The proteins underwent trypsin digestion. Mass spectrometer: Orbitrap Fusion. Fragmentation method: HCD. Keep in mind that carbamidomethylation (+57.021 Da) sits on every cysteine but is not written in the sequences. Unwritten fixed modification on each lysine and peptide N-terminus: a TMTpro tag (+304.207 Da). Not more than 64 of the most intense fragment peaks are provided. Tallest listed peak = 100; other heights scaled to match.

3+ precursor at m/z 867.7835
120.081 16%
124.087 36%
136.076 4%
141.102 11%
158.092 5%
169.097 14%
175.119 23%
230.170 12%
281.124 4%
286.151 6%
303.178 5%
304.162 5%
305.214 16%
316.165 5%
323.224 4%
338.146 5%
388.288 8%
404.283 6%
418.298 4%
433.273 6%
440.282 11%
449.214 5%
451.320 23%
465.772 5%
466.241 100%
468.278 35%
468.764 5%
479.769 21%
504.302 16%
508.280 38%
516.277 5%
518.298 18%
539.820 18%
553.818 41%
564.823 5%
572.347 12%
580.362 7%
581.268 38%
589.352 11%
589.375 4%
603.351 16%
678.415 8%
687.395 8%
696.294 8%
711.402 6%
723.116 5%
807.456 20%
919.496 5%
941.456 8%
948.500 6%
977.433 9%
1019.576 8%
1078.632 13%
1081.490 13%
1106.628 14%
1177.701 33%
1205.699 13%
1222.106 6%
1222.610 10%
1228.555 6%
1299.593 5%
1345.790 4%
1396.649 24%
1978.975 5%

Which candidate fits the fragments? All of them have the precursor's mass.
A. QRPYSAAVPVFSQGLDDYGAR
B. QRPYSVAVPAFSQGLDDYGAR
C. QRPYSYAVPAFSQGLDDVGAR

It is B, QRPYSVAVPAFSQGLDDYGAR. Matching b and y ions: 11 for A, 18 for B and 5 for C.

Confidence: 99%
Marked peaks:
* 120.081 = Imm-F
* 136.076 = Imm-Y
* 141.102 = internal-PA-CO
* 158.092 = y1-NH3
* 169.097 = internal-PA
* 175.119 = y1
* 286.151 = y3-NH3
* 303.178 = y3
* 305.214 = cleaved tag
* 316.165 = internal-PAF
* 433.273 = b1
* 449.214 = y4-NH3
* 466.241 = y4
* 468.764 = b5++
* 518.298 = b6++
* 553.818 = b7++
* 572.347 = b2-NH3
* 581.268 = y5
* 589.375 = b2
* 603.351 = b8++
* 687.395 = b10++
* 696.294 = y6
* 919.496 = b5-NH3
* 977.433 = y9-NH3
* 1078.632 = a7
* 1081.490 = y10
* 1106.628 = b7
* 1177.701 = a8
* 1205.699 = b8
* 1228.555 = y11
* 1299.593 = y12
* 1396.649 = y13